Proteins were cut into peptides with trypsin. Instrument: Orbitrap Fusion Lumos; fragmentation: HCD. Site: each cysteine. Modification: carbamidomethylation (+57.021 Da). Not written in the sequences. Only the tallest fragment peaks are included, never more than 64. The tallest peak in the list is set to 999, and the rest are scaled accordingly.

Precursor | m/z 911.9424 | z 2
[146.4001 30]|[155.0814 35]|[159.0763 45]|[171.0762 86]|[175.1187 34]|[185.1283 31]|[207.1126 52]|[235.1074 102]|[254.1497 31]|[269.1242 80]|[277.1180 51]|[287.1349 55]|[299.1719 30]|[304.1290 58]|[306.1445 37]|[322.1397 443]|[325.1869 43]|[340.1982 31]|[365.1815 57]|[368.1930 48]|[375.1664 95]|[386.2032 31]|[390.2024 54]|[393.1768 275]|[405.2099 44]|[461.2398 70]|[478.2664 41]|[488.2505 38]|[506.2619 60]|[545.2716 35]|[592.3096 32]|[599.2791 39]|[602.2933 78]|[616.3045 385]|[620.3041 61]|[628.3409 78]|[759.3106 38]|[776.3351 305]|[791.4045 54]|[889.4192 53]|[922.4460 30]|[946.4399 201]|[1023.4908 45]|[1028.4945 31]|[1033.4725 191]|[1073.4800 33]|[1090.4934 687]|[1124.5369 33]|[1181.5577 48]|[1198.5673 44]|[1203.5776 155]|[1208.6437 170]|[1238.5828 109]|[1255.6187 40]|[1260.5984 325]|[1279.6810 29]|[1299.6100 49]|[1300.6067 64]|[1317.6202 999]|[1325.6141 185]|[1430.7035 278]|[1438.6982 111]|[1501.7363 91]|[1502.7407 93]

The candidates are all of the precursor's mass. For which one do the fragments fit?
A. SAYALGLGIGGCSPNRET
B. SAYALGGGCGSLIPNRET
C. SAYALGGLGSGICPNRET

Option: C; peptide: SAYALGGLGSGICPNRET.

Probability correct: 99%
Peaks accounted for:
159.0763	b2
185.1283	internal AL
207.1126	internal AY-CO
235.1074	internal AY
299.1719	internal ALGG
304.1290	b3-H2O
306.1445	internal AYA
322.1397	b3
365.1815	a4
375.1664	b4-H2O
393.1768	b4
405.2099	y3
478.2664	a5
488.2505	b5-H2O
506.2619	b5
545.2716	b6-H2O
592.3096	a7
599.2791	y5-NH3
602.2933	y11++
616.3045	y5
620.3041	b7
759.3106	y6-NH3
776.3351	y6
889.4192	y7
946.4399	y8
1033.4725	y9
1090.4934	y10
1203.5776	y11
1260.5984	y12
1299.6100	y13-H2O
1300.6067	y13-H2O 13C
1317.6202	y13
1430.7035	y14
1501.7363	y15
1502.7407	y15 13C